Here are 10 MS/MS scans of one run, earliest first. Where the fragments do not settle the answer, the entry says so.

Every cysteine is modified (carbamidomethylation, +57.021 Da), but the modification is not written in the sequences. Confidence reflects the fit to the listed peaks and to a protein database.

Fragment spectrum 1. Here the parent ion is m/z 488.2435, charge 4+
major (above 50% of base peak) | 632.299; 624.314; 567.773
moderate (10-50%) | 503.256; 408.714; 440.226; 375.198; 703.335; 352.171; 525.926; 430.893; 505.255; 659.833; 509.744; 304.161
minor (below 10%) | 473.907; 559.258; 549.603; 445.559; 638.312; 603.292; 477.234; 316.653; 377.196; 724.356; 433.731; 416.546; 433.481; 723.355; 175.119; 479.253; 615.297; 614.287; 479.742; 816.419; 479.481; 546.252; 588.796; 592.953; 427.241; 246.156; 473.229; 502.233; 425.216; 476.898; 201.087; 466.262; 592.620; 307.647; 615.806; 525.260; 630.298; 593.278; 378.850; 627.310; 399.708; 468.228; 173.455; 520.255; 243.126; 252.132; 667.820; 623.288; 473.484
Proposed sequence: none found

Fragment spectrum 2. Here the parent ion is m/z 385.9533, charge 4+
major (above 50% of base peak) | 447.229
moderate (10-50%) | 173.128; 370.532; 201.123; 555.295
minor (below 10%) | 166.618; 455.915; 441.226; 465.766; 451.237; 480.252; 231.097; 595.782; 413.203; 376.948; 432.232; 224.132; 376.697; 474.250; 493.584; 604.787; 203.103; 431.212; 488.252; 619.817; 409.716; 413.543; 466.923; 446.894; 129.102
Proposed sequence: no peptide assigned

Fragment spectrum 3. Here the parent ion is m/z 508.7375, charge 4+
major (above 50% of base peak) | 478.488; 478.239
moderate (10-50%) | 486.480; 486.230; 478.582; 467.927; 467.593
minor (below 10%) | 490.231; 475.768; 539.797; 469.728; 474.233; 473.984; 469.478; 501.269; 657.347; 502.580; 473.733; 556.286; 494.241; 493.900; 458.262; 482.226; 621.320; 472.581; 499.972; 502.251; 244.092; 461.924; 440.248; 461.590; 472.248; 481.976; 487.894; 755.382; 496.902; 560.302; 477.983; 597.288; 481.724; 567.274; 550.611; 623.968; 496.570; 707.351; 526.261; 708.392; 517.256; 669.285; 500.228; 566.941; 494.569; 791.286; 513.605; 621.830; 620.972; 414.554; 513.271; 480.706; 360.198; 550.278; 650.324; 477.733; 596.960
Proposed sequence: no peptide assigned

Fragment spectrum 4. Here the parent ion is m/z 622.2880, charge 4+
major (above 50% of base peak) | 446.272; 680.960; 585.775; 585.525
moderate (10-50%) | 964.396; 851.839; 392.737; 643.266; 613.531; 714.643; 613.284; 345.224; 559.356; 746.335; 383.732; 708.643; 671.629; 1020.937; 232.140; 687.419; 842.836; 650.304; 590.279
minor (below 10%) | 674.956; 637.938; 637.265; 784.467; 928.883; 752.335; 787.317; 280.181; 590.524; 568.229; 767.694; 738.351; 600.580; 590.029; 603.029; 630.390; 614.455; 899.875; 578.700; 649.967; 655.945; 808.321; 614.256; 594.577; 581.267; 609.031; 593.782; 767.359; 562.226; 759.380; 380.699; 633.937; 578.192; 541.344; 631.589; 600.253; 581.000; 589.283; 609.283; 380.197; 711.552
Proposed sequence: unassigned

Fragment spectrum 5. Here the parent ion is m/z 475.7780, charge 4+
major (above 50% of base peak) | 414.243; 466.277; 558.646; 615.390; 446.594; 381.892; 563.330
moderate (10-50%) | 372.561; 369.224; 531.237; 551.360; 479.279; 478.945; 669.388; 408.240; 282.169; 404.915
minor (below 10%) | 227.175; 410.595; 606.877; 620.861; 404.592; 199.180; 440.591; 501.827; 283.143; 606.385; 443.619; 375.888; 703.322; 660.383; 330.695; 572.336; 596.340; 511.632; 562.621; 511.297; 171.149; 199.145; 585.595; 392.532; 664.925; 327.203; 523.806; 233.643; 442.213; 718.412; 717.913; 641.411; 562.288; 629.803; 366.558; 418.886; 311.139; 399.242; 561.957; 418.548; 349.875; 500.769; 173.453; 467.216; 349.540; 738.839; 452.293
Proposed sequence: no confident match

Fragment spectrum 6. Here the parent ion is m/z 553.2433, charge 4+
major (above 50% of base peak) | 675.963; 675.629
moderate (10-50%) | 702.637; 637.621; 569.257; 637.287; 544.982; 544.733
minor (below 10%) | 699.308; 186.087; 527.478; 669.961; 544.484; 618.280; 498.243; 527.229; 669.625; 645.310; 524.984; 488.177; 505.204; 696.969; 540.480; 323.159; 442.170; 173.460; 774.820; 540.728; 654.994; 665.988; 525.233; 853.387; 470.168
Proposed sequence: unidentified

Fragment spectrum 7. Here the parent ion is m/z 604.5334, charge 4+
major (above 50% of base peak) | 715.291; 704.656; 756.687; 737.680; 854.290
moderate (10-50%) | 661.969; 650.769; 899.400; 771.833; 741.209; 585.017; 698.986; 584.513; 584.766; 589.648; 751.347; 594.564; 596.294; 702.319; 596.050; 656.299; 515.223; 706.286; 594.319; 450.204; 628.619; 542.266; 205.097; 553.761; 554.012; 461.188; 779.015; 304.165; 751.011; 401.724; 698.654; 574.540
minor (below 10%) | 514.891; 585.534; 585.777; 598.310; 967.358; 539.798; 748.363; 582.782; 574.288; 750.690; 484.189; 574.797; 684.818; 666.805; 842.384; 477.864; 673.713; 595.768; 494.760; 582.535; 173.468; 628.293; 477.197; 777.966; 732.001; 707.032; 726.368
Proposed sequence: unidentified

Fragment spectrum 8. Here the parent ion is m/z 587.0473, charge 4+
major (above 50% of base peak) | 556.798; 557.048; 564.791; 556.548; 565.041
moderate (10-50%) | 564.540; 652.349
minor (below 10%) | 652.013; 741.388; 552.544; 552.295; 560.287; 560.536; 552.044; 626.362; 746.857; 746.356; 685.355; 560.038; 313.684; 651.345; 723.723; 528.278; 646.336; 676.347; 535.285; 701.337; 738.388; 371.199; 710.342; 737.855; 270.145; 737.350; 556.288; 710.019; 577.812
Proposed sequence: unassigned

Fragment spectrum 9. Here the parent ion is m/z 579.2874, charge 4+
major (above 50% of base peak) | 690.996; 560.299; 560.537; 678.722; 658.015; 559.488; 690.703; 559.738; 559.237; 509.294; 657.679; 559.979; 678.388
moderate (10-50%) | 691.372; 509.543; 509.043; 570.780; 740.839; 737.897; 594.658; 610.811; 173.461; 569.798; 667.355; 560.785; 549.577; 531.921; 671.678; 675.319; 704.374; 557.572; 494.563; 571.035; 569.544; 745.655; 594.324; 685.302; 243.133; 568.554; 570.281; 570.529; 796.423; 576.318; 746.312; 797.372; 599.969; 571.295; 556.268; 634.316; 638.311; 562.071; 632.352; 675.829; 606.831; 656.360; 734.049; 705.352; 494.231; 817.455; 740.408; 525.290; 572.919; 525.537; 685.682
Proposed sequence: unknown

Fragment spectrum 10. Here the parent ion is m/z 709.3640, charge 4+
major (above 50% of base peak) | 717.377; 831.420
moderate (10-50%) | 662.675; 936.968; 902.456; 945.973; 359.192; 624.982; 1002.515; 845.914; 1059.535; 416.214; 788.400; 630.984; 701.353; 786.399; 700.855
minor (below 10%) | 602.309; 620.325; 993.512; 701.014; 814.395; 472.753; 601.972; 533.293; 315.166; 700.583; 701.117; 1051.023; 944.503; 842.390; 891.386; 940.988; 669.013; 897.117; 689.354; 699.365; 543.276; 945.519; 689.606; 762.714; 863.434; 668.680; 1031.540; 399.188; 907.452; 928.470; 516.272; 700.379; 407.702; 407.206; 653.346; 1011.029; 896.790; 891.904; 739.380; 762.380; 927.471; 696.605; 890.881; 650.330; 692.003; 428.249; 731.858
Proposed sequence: RNM(+15.99)AASTTITVHYLDLSLNPSGEVTK
Confidence in the match: highly likely
Labelled peaks: {"315.166": "int SLN", "359.192": "y7^2", "407.206": "y8-H2O^2", "407.702": "y8-NH3^2", "416.214": "y8^2", "428.249": "int LSLN", "472.753": "y9^2", "516.272": "y10^2", "533.293": "y5", "601.972": "b16^3", "602.309": "y6-H2O", "620.325": "y6", "630.984": "b17^3", "650.330": "b12^2", "668.680": "b18^3", "669.013": "b18^3 iso1", "699.365": "y7-H2O", "717.377": "y7", "731.858": "b13^2", "788.400": "b14^2", "814.395": "y8-NH3", "831.420": "y8", "845.914": "b15^2", "902.456": "b16^2", "927.471": "y9-NH3", "928.470": "y17-NH3^2", "936.968": "b17-H2O^2", "944.503": "y9", "945.973": "b17^2", "1002.515": "b18^2", "1031.540": "y10", "1051.023": "b19-NH3^2", "1059.535": "b19^2"}

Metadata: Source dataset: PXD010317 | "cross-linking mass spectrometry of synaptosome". The sample is from Mus musculus. The sample: run type: fraction series; strain: C57BL/6; material: hippocampus; extract: synaptosome fraction; treatment: DSSO cross-linking; fraction: SCX fraction 18. The enzyme used for digestion was trypsin. Mass spectrometer: LTQ Orbitrap Elite. Fragmentation method: CID.